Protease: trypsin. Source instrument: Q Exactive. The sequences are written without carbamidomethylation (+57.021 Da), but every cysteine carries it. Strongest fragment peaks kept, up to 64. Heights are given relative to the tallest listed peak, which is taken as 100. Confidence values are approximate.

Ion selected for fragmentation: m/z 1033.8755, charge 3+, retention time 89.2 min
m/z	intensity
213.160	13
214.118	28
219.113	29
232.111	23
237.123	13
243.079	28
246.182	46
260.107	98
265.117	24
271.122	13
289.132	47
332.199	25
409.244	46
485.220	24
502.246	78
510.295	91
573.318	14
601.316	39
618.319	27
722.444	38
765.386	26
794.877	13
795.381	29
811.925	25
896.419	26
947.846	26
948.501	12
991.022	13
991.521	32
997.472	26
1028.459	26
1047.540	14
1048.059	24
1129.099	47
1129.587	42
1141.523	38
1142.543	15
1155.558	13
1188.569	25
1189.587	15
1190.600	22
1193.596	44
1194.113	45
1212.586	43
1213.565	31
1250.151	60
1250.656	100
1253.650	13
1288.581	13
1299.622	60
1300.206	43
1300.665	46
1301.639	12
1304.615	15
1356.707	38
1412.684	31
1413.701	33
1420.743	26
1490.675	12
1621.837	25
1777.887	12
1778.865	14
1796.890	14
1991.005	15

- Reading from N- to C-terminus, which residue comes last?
  K (lysine).

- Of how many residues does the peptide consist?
  26 amino acid residues.

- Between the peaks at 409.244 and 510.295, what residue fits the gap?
  They sit 101.051 apart, and that matches threonine (T) (residue mass 101.048).

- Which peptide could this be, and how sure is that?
  * VCKNVLEYLAITEVVDRMEDLVTYVK - near certain

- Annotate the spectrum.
  y2 = 246.182; y3 = 409.244; y4 = 510.295; y6 = 722.444; y10 = 1253.650; y15 = 1796.890; y17(2+) = 991.022; y19(2+) = 1129.099; y20(2+) = 1193.596; y21(2+) = 1250.151; y23(2+) = 1356.707; y24(2+) = 1420.743; b2 = 260.107; b4 = 502.246; b5 = 601.316; b20(2+) = 1189.587; y8-18 = 948.501; y10-18(2+) = 618.319; y15-18 = 1778.865; b4-17 = 485.220; a2 = 232.111; a5 = 573.318; internal-VL = 213.160; internal-NV = 214.118; internal-TY-28 = 237.123; internal-TY = 265.117; internal-CK = 289.132; y21(2+) isotope = 1250.656

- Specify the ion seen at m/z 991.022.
  The ion observed at m/z 991.022 is y17(2+). It represents the last 17 residues (AITEVVDRMEDLVTYVK), charge 2+.